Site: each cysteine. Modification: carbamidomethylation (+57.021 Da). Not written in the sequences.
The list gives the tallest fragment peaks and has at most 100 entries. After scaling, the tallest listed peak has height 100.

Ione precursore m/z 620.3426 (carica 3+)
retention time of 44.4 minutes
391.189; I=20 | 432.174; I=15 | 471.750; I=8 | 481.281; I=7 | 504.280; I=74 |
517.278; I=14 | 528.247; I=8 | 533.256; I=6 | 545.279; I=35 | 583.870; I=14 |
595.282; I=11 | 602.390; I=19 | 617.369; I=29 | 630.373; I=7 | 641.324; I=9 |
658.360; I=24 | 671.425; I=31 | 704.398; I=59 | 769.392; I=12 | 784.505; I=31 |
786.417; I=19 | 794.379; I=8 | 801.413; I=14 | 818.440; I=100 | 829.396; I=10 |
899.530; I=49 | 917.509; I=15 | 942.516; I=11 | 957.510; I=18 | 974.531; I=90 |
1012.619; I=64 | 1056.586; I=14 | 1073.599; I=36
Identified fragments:
504.280 y4
617.369 y5 +I
704.398 y6 +S
818.440 y7 +N
917.509 y8 +V
974.531 y9 +G
1073.599 y10 +V
545.279 b5
658.360 b6 +L
786.417 b7 +Q
942.516 b9 +VG
801.413 y7-NH3
957.510 y9-NH3
481.281 b5-CH4SO
528.247 b5-NH3
769.392 b7-NH3
Proposed peptide: NLM[+15.9949]GILQVGVNSIISER
Est. probability: 0.99
PTMs: oxidation on M3
Elemental formula: C79H139N23O26S
Theoretical neutral mass: 1857.9982 Da
Precursor mass error: +4.2 ppm
Intensity explained: 62%
Bond coverage: 9 of 16
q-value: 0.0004
Order not fixed by the main ion series: N1-I5, I14-R17

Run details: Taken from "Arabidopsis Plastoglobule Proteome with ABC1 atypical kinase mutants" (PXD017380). The biological source of the sample is Arabidopsis thaliana. Thylakoids pelleted from leaf homogenate; plastoglobules released by sonication and floated on sucrose, lyophilized; SDS-PAGE, lanes cut into 7 or 9 slices, in-gel trypsin digestion; label-free nano-LC-MS/MS on Q Exactive. Conditions of this sample: strain: Col-0; time: 2.5 weeks growth; medium: soil, 16 hour photoperiod. Cleavage enzyme: trypsin. Recorded on Q Exactive.